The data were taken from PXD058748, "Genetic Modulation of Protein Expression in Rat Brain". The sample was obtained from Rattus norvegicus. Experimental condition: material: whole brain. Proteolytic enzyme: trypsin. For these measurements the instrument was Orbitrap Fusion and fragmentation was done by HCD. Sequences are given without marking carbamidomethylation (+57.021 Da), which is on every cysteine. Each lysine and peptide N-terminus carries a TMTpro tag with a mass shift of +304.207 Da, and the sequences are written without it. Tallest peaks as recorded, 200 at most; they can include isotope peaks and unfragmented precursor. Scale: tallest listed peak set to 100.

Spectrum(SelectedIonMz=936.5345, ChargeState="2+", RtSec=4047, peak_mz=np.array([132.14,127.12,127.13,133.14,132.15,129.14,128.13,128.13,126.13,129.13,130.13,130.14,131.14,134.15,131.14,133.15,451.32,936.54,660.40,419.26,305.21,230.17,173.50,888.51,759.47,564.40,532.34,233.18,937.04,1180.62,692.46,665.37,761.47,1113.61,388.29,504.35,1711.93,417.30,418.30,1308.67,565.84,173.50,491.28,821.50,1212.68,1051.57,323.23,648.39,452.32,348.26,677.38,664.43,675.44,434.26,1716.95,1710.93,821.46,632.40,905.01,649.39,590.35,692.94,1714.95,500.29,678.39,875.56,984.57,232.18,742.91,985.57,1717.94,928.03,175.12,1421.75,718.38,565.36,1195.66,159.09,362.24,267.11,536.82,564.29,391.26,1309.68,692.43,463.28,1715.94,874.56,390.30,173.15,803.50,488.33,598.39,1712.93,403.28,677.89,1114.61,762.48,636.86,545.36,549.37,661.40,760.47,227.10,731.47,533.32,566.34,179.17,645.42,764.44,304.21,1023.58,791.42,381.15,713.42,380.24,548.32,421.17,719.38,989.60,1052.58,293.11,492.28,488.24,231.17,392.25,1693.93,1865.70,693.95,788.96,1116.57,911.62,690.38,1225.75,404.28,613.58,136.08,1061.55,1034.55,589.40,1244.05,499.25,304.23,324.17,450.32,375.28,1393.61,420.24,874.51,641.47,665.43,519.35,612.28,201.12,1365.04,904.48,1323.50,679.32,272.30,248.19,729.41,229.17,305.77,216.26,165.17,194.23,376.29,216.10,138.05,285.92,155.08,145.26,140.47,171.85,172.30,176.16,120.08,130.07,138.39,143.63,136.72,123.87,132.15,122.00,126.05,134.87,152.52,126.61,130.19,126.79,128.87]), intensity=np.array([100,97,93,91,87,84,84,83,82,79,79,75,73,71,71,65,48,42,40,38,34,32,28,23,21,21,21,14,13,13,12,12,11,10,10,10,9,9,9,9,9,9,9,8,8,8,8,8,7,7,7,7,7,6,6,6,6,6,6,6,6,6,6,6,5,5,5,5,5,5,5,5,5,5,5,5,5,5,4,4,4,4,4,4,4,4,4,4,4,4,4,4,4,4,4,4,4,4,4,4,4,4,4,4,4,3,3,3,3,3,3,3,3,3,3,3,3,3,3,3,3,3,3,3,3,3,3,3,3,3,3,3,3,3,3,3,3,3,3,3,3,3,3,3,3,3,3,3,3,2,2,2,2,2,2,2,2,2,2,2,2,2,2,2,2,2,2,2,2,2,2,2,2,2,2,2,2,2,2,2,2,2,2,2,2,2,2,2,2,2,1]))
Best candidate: NLQVEYEQLK, 0.90
Molecular formula: C72[13C]14H140N16[15N]4O25; Monoisotopic mass: 1871.0650 Da; Protein match: Utrophin (Utrn, G3V7L1); Protein's organism: Rattus norvegicus; Residues the ladder does not order: none
Annotated peaks: 126.13 [reporter ion], 127.12 [reporter ion], 127.13 [reporter ion], 128.13 [reporter ion], 128.13 [reporter ion], 129.13 [reporter ion], 129.14 [reporter ion], 130.13 [reporter ion], 130.14 [reporter ion], 131.14 [reporter ion], 131.14 [reporter ion], 132.14 [reporter ion], 132.15 [reporter ion], 132.15 [reporter ion], 133.14 [reporter ion], 133.15 [reporter ion], 134.15 [reporter ion], 136.08 [Y immonium], 293.11 [int(EY)], 305.21 [whole tag], 391.26 [a1], 419.26 [b1], 421.17 [int(YEQ)], 451.32 [y1], 452.32 [y1 iso1], 504.35 [a2], 532.34 [b2], 564.40 [y2], 632.40 [a3], 660.40 [b3], 661.40 [b3 iso1], 675.44 [y3-NH3], 692.46 [y3], 731.47 [a4], 759.47 [b4], 760.47 [b4 iso1], 803.50 [y4-H2O], 821.50 [y4], 888.51 [b5], 928.03 [prec-NH3^2], 936.54 [prec^2], 937.04 [prec^2 iso1], 984.57 [y5], 985.57 [y5 iso1], 1023.58 [a6], 1034.55 [b6-NH3], 1051.57 [b6], 1052.58 [b6 iso1], 1113.61 [y6], 1114.61 [y6 iso1], 1180.62 [b7], 1195.66 [y7-NH3], 1212.68 [y7], 1308.67 [b8], 1309.68 [b8 iso1], 1421.75 [b9]